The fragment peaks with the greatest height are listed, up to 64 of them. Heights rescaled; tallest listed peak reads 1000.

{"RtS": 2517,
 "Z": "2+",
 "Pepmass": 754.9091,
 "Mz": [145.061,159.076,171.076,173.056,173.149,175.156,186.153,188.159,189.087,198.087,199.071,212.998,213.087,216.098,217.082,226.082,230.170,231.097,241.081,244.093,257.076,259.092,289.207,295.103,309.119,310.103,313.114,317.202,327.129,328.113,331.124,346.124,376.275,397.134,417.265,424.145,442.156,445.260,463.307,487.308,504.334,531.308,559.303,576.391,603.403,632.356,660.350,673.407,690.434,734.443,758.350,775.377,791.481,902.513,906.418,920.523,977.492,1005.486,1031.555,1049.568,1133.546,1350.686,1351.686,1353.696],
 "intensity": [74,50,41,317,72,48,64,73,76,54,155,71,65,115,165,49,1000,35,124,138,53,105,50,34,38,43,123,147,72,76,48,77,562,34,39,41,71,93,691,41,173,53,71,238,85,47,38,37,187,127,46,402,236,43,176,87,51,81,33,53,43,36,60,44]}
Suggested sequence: (tmt)-SQNTDMVQK(tmt)
Reliability: confident
Molecular formula: C57[13C]8H111N15[15N]2O21S
Calculated mass: 1507.8070 Da
Explained intensity: 46%
Bond coverage: 8 of 8
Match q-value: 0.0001
From protein: Clathrin interactor 1 (Clint1, Q99KN9)
Residues: 465-473
Taxon: Mus musculus
Residues whose order the peaks leave open: none
Fragment ions: 230.170: whole tag, 289.207: a1, 313.114: NTD-H2O internal, 317.202: b1, 331.124: NTD internal, 376.275: y1, 417.265: a2, 445.260: b2, 487.308: y2-NH3, 504.334: y2, 531.308: a3, 559.303: b3, 603.403: y3, 632.356: a4, 660.350: b4, 734.443: y4, 758.350: b5-NH3, 775.377: b5, 906.418: b6, 977.492: a7, 1005.486: b7, 1133.546: b8

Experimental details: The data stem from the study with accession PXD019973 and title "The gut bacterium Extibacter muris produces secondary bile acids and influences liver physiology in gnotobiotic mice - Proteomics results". Sample: Mus musculus. The peptides come from proteins digested with trypsin. MS used: Q Exactive HF.